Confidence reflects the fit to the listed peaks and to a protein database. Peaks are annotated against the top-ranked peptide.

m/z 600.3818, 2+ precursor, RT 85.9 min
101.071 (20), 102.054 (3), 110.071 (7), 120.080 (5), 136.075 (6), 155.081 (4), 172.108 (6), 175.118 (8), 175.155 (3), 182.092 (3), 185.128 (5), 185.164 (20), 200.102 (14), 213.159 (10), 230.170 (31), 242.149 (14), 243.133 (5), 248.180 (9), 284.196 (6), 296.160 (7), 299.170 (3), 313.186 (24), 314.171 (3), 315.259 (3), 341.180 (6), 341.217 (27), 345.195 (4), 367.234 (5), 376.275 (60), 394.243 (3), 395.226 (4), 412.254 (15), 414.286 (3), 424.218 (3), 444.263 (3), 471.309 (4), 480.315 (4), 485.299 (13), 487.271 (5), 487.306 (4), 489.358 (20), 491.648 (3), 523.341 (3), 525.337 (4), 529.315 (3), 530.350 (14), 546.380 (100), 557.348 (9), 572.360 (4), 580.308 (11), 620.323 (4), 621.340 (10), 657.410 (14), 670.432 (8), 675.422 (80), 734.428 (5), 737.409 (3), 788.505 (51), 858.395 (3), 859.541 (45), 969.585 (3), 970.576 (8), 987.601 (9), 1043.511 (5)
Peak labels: 376.28 y(1) +K[TMT6plex], 489.36 y(2) +L, 546.38 y(3) +G, 675.42 y(4) +E, 788.51 y(5) +L, 859.54 y(6) +A, 987.60 y(7) +Q, 213.16 b(2) +VL, 341.22 b(3) +Q, 412.25 b(4) +A, 525.34 b(5) +L, 657.41 y(4)-H2O, 969.59 y(7)-H2O, 970.58 y(7)-NH3, 485.30 y(7)-H2O++, 394.24 b(4)-H2O, 395.23 b(4)-NH3, 185.16 a(2), 172.11 int. QA-CO, 185.13 int. AL, 200.10 int. QA, 242.15 int. LQ, 243.13 int. LE, 296.16 int. ALE-H2O, 313.19 int. LQA, 314.17 int. ALE, 101.07 imm Q, 102.05 imm E, 230.17 cleaved tag
Top hit: VLQALEGLK[TMT6plex]
Match confidence: secure
Elemental formula: C52[13C]4H99N12[15N]O15
Precursor error: +0.2 ppm
Intensity explained: 77%
Backbone bonds with an ion: 7 of 8
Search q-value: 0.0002
Measured neutral mass: 1198.749 Da
Order taken from the database: V1-L2

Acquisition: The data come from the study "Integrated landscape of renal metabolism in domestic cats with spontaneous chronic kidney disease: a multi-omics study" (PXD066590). The specimen is from Felis catus. Experimental condition: material: kidney cortex. Enzymatic digestion was performed using trypsin. Recorded on Orbitrap Fusion Lumos.